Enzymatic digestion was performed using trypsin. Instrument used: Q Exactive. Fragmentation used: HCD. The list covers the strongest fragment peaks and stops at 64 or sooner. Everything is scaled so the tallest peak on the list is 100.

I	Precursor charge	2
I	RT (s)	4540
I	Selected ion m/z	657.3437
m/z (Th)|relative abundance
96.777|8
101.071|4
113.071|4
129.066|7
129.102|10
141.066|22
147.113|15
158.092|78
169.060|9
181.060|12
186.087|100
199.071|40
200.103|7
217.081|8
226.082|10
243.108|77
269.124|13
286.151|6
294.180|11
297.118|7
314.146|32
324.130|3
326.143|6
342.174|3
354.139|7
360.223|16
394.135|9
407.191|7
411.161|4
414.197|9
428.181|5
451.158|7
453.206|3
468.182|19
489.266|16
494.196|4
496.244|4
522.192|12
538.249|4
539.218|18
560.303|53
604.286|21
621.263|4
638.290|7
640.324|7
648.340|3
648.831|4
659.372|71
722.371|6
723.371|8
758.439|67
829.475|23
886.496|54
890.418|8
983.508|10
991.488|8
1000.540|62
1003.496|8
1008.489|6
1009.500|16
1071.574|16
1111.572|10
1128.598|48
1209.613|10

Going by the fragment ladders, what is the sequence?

Precursor at m/z 657.3437 and 2+, hence neutral mass 1312.673 Da.

From the C-terminus, the y series, with water plus one proton (19.018) as its origin:
y1 147.113: +128.095 = K
y3 360.223: +213.110 = a gap that may be G + R, or N + V (this step gives no order)
y4 489.266: +129.043 = E
y5 560.303: +71.037 = A
y6 659.372: +99.069 = V
y7 758.439: +99.067 = V
y8 829.475: +71.036 = A
y9 886.496: +57.021 = G
y10 1000.540: +114.044 = N
y11 1071.574: +71.034 = A
y12 1128.598: +57.024 = G
Taking the last y ion from MH+ leaves 185.08 = a gap that may be A + N, or G + Q (this step gives no order)

The b-ion series, read from the N-terminus, with a start of 1.007 (one proton):
b2 186.087: +185.080 = a gap that may be A + N, or G + Q (this step gives no order)
b3 243.108: +57.021 = G
b4 314.146: +71.038 = A

The steps fix [185.080 Da]GANGAVVAE[213.110 Da]K, where a mass stands for residues that they leave open.

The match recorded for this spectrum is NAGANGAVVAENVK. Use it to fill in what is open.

185.080 = NA (calculated 185.080)
213.110 = NV (calculated 213.111)
Its calculated mass is 1312.674 Da, and the precursor gives 1312.673.

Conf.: 99%
Labelled peaks: 147.113 y(1) +K, 360.223 y(3) +NV, 489.266 y(4) +E, 560.303 y(5) +A, 659.372 y(6) +V, 758.439 y(7) +V, 829.475 y(8) +A, 886.496 y(9) +G, 1000.540 y(10) +N, 1071.574 y(11) +A, 1128.598 y(12) +G, 186.087 b(2) +NA, 243.108 b(3) +G, 314.146 b(4) +A, 129.102 y(1)-H2O, 983.508 y(10)-NH3, 1111.572 y(12)-NH3, 169.060 b(2)-NH3, 226.082 b(3)-NH3, 297.118 b(4)-NH3, 411.161 b(5)-NH3, 468.182 b(6)-NH3, 539.218 b(7)-NH3, 638.290 b(8)-NH3, 158.092 a(2), 286.151 a(4), 648.340 parent-H2O^2, 648.831 parent-NH3^2, 101.071 internal-AG-CO, 129.066 internal-AG, 200.103 internal-AGA, 342.174 internal-NGAV, 414.197 internal-VAEN